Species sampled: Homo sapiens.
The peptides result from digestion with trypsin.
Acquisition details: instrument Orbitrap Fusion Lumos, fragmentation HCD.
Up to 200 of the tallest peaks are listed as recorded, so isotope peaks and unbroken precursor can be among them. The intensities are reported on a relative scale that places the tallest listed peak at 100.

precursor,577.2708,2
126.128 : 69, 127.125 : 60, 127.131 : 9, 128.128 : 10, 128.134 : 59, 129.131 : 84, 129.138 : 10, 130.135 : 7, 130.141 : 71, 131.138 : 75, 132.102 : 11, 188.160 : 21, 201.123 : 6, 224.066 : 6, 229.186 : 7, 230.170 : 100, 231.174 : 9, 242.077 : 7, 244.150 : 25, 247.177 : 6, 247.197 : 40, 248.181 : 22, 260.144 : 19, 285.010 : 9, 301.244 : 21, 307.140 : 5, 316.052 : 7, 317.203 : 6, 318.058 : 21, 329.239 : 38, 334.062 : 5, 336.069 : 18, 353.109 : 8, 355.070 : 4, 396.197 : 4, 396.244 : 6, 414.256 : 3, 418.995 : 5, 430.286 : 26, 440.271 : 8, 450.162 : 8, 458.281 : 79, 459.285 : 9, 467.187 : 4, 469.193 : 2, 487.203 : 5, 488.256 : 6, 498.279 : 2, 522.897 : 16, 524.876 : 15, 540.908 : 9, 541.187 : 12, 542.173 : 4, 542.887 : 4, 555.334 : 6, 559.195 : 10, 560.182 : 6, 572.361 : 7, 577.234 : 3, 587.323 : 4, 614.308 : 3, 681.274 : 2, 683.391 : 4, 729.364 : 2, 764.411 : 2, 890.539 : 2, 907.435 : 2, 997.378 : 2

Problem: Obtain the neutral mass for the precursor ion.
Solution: Result 1152.527 Da; calc: (m/z − 1.00728) × 2.

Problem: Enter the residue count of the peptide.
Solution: 8 residues in total.

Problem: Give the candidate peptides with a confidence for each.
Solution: [TMT6plex]-VEPQS[Phospho]GDL
Conf.: 0.99

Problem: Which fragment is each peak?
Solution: 126.13 [tag reporter], 127.13 [tag reporter], 127.13 [tag reporter], 128.13 [tag reporter], 128.13 [tag reporter], 129.13 [tag reporter], 129.14 [tag reporter], 130.14 [tag reporter], 130.14 [tag reporter], 131.14 [tag reporter], 132.10 [y1], 230.17 [intact tag], 231.17 [intact tag M+1], 301.24 [a1], 329.24 [b1], 430.29 [a2], 440.27 [b2-H2O], 458.28 [b2], 459.29 [b2 M+1], 555.33 [b3], 683.39 [b4]